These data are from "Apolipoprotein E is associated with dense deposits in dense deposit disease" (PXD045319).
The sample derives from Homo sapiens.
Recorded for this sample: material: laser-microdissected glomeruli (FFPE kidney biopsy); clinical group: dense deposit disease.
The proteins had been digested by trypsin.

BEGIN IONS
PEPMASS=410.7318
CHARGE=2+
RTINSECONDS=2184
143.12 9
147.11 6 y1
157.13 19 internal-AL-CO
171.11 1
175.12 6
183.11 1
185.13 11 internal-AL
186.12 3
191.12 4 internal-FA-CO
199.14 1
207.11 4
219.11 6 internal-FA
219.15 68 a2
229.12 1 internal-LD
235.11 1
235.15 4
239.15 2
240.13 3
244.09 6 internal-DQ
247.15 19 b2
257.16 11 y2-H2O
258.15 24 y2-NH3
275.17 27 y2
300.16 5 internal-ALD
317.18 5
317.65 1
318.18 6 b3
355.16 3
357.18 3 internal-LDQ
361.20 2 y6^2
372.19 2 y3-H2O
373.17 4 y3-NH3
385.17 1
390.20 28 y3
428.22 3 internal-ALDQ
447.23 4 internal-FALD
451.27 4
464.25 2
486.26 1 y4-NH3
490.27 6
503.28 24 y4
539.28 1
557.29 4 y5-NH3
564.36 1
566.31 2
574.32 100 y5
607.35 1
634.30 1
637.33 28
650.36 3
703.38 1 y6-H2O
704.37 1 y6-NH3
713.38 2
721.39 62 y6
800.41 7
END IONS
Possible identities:
1. VFALDQK (prob. 0.99)
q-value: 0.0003
Order not shown by the fragments: none